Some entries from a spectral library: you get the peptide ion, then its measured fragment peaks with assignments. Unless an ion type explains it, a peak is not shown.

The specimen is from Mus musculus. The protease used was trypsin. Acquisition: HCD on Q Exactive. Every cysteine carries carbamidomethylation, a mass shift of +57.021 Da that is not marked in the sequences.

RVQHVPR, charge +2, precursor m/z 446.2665
70.065[92%] (immonium P)
72.081[51%] (immonium V)
84.045[23%] (immonium Q-NH3)
101.071[14%] (immonium Q)
110.071[37%] (immonium H)
112.087[28%] (immonium R-NH3)
157.108[28%] (y(1)-H2O+)
158.092[13%] (y(1)-NH3+)
175.119[64%] (y(1)+)
228.178[10%] (a(2)+)
255.145[46%] (y(2)-NH3+)
272.171[38%] (y(2)+)
371.239[9%] (y(3)+)
437.756[100%] (parent-NH3++)
503.281[13%] (b(4)-H2O+)
508.300[12%] (y(4)+)
521.294[15%] (b(4)+)
592.369[26%] (a(5)+)
603.339[10%] (b(5)-NH3+)
620.363[28%] (b(5)+)
735.423[21%] (y(6)+)
Reliability: near certain, 99%